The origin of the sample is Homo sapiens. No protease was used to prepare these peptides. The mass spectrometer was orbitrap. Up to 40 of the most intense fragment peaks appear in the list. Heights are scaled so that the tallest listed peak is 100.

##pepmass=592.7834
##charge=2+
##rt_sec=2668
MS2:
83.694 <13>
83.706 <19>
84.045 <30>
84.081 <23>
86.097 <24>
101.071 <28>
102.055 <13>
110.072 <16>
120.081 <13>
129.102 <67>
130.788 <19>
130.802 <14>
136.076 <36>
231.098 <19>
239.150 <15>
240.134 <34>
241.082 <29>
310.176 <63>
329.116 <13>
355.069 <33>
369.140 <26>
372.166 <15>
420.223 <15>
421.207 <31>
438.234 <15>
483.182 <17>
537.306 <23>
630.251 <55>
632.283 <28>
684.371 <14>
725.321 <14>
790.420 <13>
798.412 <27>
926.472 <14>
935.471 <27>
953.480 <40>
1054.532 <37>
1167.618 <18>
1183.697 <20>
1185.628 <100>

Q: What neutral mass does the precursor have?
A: (m/z − 1.00728) × 2 = 1183.552 Da.

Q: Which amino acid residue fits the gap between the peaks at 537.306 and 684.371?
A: Subtraction gives 147.065, which matches the residue mass of phenylalanine (F) (147.068).

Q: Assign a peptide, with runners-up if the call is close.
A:
1) EEQNFVQKY 99%

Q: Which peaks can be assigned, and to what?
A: y2 = 310.18, y3 = 438.23, y4 = 537.31, y5 = 684.37, y6 = 798.41, y7 = 926.47, y3-H2O = 420.22, y3-NH3 = 421.21, b2-H2O = 241.08, b3-H2O = 369.14, b4-H2O = 483.18, b5-H2O = 630.25, a1 = 102.06, a2 = 231.10, immonium E-H2O = 84.05, immonium K-NH3 = 84.08, immonium Q = 101.07, immonium F = 120.08, immonium Y = 136.08